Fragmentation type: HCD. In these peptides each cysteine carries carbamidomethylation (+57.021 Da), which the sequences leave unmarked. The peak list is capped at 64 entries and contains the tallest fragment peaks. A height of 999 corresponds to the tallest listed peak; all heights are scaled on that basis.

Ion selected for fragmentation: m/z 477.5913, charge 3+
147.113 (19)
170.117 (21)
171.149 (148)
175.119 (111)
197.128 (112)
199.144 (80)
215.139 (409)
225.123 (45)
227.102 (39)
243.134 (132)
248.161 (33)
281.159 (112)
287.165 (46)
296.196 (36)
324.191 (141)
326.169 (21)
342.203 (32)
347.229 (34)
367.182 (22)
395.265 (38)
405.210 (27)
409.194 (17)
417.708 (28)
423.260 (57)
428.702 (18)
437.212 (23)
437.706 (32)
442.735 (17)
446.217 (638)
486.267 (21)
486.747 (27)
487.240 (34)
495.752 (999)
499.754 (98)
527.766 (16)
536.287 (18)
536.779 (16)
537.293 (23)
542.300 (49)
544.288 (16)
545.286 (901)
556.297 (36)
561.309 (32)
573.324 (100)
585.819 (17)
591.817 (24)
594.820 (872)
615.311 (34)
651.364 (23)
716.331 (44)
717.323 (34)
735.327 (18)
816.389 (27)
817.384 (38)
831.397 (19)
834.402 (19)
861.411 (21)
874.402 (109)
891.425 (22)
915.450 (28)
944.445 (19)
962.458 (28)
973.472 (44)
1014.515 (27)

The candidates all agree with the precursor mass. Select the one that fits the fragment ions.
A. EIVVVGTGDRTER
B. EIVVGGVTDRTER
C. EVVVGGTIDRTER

EIVVVGTGDRTER, labeled A.

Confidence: 99%
Ions assigned:
- 495.75: y9++
- 545.29: y10++
- 594.82: y11++
- 446.22: y8++
- 215.14: a2
- 171.15: int VV-CO
- 324.19: b3-H2O
- 243.13: b2
- 281.16: y4++
- 175.12: y1
- 874.40: y8-NH3
- 199.14: int VV
- 423.26: b4-H2O
- 225.12: b2-H2O
- 973.47: y9-NH3
- 716.33: y6-NH3
- 817.38: y7-NH3
- 487.24: y9-NH3++
- 342.20: b3
- 437.71: y8-NH3++
- 561.31: y4
- 417.71: y7++
- 405.21: y3
- 816.39: y7-H2O
- 486.75: y9-H2O++
- 437.21: y8-H2O++
- 651.36: y12++
- 367.18: y6++
- 891.43: y8
- 834.40: y7
- 409.19: y7-NH3++
- 585.82: y11-H2O++
- 544.29: y4-NH3